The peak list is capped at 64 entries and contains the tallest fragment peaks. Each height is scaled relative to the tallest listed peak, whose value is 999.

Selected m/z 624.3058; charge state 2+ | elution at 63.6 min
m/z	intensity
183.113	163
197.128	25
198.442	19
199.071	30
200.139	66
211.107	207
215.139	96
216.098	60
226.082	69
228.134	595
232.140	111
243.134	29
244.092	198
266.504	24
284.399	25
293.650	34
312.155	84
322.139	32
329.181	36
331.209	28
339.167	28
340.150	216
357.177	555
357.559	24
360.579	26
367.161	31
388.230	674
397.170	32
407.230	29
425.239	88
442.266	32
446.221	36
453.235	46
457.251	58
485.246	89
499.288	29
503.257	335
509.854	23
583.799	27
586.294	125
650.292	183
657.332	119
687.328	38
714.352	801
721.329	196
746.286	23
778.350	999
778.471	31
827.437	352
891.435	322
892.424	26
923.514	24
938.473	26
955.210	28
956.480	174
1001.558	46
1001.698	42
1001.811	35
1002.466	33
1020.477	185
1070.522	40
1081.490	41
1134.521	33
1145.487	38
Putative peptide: LNELGAM[+15.9949]N[+0.9840]GVGR [99%]
Chemical formula: C50H86N16O19S
Calculated mass: 1246.5976 Da
Mass error: -0.4 ppm
Share of listed intensity explained: 84%
From protein: Argininosuccinate synthase (argG, Q8KDE0)
Organism: Chlorobaculum tepidum
Order taken from the database: G11-R12
What each peak is: a2+ at 200.139, b2-NH3+ at 211.107, EL-CO internal at 215.139, NE-CO internal at 216.098, NE-H2O internal at 226.082, b2+ at 228.134, y2+ at 232.140, EL internal at 243.134, NE internal at 244.092, a3+ at 329.181, y3+ at 331.209, b3-H2O+ at 339.167, b3-NH3+ at 340.150, b3+ at 357.177, y4+ at 388.230, y9++ at 446.221, b4-NH3+ at 453.235, y5+ at 503.257, y6-CH4SO+ at 586.294, y6+ at 650.292, y7-CH4SO+ at 657.332, y8-CH4SO+ at 714.352, y7+ at 721.329, y8+ at 778.350, y9-CH4SO+ at 827.437, y9+ at 891.435, y10-CH4SO+ at 956.480, y10-H2O+ at 1002.466, y10+ at 1020.477, y11-CH4SO+ at 1070.522, y11+ at 1134.521

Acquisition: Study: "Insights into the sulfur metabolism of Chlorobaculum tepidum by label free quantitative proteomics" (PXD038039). The specimen is from Chlorobaculum tepidum TLS. Recorded for this sample: material: whole cell lysate; time: 20 hours post incubation. Digest: trypsin. These are HCD spectra.